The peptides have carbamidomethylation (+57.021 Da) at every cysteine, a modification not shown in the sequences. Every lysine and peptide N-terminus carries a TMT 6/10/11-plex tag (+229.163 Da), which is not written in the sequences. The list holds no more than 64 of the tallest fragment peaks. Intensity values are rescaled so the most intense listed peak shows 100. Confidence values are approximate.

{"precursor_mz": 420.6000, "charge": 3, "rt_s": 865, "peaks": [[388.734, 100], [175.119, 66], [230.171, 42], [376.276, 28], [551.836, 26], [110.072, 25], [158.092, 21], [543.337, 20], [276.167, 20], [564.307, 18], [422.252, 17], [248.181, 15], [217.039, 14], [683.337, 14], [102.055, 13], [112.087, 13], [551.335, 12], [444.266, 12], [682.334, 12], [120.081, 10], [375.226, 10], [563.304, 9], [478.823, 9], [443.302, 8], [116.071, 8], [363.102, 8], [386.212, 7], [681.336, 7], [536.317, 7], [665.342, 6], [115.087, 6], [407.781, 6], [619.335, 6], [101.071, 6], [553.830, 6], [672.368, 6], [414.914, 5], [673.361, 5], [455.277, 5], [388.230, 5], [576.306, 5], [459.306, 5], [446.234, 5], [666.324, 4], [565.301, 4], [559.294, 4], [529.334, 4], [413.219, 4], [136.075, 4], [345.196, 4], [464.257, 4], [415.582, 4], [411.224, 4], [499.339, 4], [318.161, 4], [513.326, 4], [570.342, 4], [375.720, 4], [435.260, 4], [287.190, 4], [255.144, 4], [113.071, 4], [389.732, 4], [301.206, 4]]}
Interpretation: KNIAAER (0.95)
Mods: only the fixed ones | Formula: C49[13C]8H100N14[15N]2O15 | Calculated mass: 1258.7763 Da | Precursor error: +1.5 ppm | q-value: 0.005 | Measured neutral mass: 1258.778 Da
Fragment annotation: 175.119: y1, 446.234: y4, 673.361: y6, 407.781: b3 2+, 443.302: b4 2+, 478.823: b5 2+, 543.337: b6 2+, 158.092: y1-NH3, 102.055: imm(E), 112.087: imm(R-NH3), 230.171: intact tag

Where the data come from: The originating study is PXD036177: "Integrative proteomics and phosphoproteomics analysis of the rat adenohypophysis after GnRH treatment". Sample from Rattus norvegicus. Experimental condition: material: adenohypophysis; multiplexed conditions: negative control and GnRH (gonadorelin) treated. Enzymatic digestion was performed using trypsin. Run on Q Exactive HF, fragmented with HCD.